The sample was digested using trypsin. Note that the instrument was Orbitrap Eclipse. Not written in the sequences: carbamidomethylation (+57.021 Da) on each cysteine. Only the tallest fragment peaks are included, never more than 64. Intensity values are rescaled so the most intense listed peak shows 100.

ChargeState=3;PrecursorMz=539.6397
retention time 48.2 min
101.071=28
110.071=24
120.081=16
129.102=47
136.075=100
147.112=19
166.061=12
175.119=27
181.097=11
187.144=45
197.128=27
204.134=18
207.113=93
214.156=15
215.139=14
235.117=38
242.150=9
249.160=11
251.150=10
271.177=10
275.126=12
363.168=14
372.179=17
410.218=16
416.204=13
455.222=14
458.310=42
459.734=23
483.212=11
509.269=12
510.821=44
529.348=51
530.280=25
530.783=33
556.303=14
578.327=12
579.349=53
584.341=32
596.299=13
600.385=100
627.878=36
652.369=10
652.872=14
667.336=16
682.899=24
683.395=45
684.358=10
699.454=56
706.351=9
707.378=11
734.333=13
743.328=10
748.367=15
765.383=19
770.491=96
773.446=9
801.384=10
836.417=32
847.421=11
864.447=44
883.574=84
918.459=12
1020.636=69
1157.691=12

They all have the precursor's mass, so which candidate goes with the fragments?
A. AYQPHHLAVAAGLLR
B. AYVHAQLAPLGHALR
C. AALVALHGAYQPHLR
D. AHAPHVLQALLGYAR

A

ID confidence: confident
Peak annotations: 136.075 is imm(Y) | 600.385 is y(6) | 770.491 is y(8) | 207.113 is a(2) | 883.574 is y(9) | 1020.636 is y(10) | 699.454 is y(7) | 579.349 is y(11)^2 | 529.348 is y(5) | 683.395 is y(13)-NH3^2 | 510.821 is y(10)^2 | 458.310 is y(4) | 627.878 is y(12)^2 | 101.071 is imm(Q) | 175.119 is y(1) | 110.071 is imm(H) | 459.734 is b(8)^2 | 372.179 is internal PHH | 556.303 is internal PHHLA | 363.168 is b(3) | 734.333 is b(6) | 275.126 is internal HH | 918.459 is b(8) | 1157.691 is y(11) | 509.269 is b(9)^2 | 847.421 is b(7) | 251.150 is internal HL | 271.177 is y(2)-NH3 | 773.446 is y(14)^2 | 242.150 is internal AVA